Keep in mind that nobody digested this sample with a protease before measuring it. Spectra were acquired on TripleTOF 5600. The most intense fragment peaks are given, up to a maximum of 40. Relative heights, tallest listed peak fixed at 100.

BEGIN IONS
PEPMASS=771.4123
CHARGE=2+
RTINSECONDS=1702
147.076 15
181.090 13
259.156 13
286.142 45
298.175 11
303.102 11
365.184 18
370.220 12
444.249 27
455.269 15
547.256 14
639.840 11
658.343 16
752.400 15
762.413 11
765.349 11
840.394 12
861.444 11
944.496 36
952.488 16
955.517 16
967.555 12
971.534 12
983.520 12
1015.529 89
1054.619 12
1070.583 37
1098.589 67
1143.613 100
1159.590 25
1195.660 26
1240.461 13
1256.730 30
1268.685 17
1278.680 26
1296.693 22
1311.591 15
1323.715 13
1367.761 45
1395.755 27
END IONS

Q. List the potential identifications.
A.
1. DGLLQAGARLCPTVQ	confident, 99%

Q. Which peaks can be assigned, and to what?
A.
ion	m/z
y1	147.076
b3	286.142
internal-PTV	298.175
y4	444.249
y5	547.256
b13-H2O++	639.840
p-H2O++	762.413
y9	944.496
y10	1015.529
a11	1070.583
b11	1098.589
y11	1143.613
b12	1195.660
y12	1256.730
a13	1268.685
b13-H2O	1278.680
b13	1296.693
a14	1367.761
b14	1395.755

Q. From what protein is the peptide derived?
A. Transient receptor potential cation channel subfamily V member 2 (TRPV2, Q9Y5S1), residues 271 to 285.

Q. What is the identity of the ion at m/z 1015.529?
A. m/z 1015.529 represents y10, namely the last 10 residues (AGARLCPTVQ), charge 1+.